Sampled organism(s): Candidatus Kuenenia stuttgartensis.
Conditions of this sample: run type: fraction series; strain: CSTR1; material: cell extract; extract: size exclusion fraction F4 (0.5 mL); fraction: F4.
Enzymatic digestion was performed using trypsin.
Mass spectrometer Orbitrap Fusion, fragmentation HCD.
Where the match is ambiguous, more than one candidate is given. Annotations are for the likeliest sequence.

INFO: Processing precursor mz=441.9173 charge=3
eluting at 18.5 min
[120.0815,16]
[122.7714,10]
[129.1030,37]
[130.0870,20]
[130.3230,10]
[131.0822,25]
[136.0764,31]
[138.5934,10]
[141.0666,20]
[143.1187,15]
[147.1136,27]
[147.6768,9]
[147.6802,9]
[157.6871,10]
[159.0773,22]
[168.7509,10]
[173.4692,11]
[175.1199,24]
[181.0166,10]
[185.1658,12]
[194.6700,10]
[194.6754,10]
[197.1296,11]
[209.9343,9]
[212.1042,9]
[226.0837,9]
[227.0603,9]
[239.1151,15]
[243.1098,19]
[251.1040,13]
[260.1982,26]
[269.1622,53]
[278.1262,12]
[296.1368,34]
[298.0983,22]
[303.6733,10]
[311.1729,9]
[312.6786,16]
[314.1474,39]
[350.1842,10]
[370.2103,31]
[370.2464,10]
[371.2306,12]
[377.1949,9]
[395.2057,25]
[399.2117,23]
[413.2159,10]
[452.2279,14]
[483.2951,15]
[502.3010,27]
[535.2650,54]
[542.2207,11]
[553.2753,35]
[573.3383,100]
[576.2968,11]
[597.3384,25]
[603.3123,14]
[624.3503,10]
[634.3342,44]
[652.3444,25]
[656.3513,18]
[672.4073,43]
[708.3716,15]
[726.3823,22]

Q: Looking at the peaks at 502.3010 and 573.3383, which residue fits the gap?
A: That is a gap of 71.0373, so it matches alanine (A) (residue mass 71.0371).

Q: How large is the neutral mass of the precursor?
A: 1322.730 Da. Working: subtract the proton mass 1.00728 from the m/z, then multiply by 3.

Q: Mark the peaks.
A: 147.1136 = y1 +K; 260.1982 = y2 +I; 502.3010 = y4 +NQ; 573.3383 = y5 +A; 672.4073 = y6 +V; 159.0773 = b2 +AS; 296.1368 = b3 +H; 395.2057 = b4 +V; 452.2279 = b5 +G; 553.2753 = b6 +T; 652.3444 = b7 +V; 129.1030 = y1-H2O; 130.0870 = y1-NH3; 370.2464 = y3-H2O; 371.2306 = y3-NH3; 141.0666 = b2-H2O; 278.1262 = b3-H2O; 377.1949 = b4-H2O; 535.2650 = b6-H2O; 634.3342 = b7-H2O; 131.0822 = a2; 624.3503 = a7; 243.1098 = internal-NQ; 314.1474 = internal-ANQ; 413.2159 = internal-VANQ

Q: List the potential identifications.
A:
1. ASHVGTVVANQIK [0.99]

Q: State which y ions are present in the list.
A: y1, y2, y4, y5 and y6.

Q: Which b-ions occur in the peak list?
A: b2, b3, b4, b5, b6 and b7.

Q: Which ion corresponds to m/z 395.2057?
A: m/z 395.2057 is due to b4, that is, the first 4 residues (ASHV), charge 1+.

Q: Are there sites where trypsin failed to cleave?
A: Missed cleavages: none.